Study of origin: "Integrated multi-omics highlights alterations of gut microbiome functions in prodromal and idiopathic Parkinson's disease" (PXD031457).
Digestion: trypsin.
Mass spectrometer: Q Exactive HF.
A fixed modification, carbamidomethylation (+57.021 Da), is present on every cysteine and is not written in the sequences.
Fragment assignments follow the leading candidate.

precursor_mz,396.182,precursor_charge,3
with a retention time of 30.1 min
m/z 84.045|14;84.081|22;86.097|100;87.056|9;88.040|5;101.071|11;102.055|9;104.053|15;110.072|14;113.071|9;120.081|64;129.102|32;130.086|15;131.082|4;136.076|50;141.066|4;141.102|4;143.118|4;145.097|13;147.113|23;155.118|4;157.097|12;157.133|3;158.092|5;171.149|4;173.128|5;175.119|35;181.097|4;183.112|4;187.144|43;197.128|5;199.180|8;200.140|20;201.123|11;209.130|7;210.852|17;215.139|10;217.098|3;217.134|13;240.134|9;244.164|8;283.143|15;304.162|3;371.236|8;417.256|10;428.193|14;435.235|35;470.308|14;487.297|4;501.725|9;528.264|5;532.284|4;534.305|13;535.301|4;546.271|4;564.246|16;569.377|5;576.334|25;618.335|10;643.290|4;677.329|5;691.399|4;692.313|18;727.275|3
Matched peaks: {"147.113": "y1 +K", "417.256": "y3 +NR", "209.130": "y3²⁺", "532.284": "y4 +D", "692.313": "y5 +C", "428.193": "y6²⁺ +Y", "501.725": "y7²⁺ +F", "129.102": "y1-H2O", "130.086": "y1-NH3", "157.097": "a2", "304.162": "a3", "84.081": "immonium K-NH3", "87.056": "immonium N", "88.040": "immonium D", "120.081": "immonium F", "136.076": "immonium Y"}
Call: SPFYCDNRK (99%)
Mods: only the fixed ones
Intensity explained: 34%